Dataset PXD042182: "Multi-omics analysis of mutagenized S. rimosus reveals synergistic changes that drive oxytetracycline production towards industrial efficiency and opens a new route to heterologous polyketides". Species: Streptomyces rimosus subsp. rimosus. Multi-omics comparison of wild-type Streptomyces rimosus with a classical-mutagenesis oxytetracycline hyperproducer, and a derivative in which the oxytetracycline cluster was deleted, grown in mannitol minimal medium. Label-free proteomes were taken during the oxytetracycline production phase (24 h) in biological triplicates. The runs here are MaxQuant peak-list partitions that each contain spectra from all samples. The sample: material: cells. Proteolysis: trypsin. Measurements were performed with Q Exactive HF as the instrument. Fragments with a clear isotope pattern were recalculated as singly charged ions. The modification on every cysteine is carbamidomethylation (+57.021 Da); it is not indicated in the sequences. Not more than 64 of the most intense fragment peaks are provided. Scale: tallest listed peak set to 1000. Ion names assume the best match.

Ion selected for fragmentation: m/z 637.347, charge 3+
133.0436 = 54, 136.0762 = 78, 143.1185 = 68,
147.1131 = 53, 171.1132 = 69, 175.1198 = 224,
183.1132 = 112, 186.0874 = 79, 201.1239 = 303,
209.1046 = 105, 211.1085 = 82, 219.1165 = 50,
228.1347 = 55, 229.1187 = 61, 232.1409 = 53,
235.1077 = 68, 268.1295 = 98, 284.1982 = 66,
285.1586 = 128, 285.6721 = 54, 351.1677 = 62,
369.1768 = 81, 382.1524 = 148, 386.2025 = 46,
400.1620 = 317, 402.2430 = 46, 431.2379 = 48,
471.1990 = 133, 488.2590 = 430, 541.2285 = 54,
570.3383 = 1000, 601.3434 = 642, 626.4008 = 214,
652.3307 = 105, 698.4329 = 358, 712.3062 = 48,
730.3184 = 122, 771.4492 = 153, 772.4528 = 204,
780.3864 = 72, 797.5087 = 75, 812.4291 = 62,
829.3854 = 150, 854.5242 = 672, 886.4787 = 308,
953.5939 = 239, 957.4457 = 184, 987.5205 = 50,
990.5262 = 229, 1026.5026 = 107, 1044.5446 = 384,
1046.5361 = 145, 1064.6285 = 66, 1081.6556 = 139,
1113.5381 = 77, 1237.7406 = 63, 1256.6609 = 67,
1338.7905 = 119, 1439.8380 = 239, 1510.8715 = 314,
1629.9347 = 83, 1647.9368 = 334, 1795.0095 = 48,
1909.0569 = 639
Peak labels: 143.1185 is internal-GI-28, 171.1132 is internal-GI, 175.1198 is y_1, 186.0874 is internal-AGG, 209.1046 is internal-HA, 228.1347 is internal-VQ, 235.1077 is a_2, 285.1586 is internal-GVQ, 285.6721 is y_6^2, 382.1524 is b_3-18, 386.2025 is internal-TGVQ, 400.1620 is b_3, 402.2430 is y_4, 471.1990 is b_4, 570.3383 is y_6, 698.4329 is y_7, 712.3062 is b_7-18, 730.3184 is b_7, 797.5087 is y_8, 829.3854 is b_8, 854.5242 is y_9, 953.5939 is y_10, 957.4457 is b_9, 1064.6285 is y_11-17, 1081.6556 is y_11, 1113.5381 is b_11, 1237.7406 is y_13, 1338.7905 is y_14, 1439.8380 is y_15, 1510.8715 is y_16, 1629.9347 is y_17-18, 1647.9368 is y_17, 1795.0095 is y_18
Peptide: DFHATTGVQVGVKPAGGIR (99%)
Mods: none
Formula: C84H136N26O25
Theoretical neutral mass: 1909.0170 Da
Share of listed intensity explained: 54%
Cleavages seen: 15 of 18
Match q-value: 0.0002
Organism: Streptomyces rimosus
Order not fixed by the main ion series: P14-A15, G16-I18